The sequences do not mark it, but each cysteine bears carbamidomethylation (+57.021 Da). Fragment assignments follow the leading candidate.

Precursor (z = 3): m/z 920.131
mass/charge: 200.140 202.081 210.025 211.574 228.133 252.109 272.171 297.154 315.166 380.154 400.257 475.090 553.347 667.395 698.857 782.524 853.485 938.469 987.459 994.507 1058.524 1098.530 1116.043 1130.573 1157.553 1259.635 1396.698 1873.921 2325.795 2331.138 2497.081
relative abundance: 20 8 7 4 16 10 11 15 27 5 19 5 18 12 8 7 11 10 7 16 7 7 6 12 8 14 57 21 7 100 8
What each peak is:
200.140: int NI-CO
202.081: int SN
228.133: int NI
272.171: y2
297.154: b3-H2O
315.166: b3
553.347: y5
667.395: y6
698.857: y12²⁺
853.485: y8
1058.524: y18²⁺
1157.553: y20-NH3²⁺
1259.635: y11
1396.698: y12
1873.921: y16
2331.138: y20
Candidate: LSNITNELNYTVHENYSVNPIAPR
Confidence: fairly high
Next best: none
PTMs: none
Elemental formula: C121H188N34O40
Monoisotopic mass: 2757.3722 Da
Matched intensity: 73%
Bonds covered: 10 of 23
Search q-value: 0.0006
Neutral mass: 2757.371 Da
Order taken from the database: L1-N3, T5-N6, E7-L8, N9-V12, E14-Y16, S17-V18, P20-A22, P23-R24

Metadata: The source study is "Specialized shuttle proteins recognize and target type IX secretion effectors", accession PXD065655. Sample source (organism): Flavobacterium johnsoniae. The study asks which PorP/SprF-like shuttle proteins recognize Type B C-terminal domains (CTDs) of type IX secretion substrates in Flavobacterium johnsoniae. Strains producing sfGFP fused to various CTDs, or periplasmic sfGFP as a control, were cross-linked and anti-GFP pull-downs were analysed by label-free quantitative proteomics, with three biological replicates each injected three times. Recorded for this sample: strain: CJ1827 (streptomycin-resistant derivative of ATCC 17061); material: cell lysate; medium: Casitone Yeast Extract (CYE); extract: anti-GFP co-immunoprecipitation after DSSO cross-linking. Digestion: trypsin. The measurements were made on Q Exactive Plus. Processing: isotope clusters collapsed and converted to charge 1; other peaks left as measured.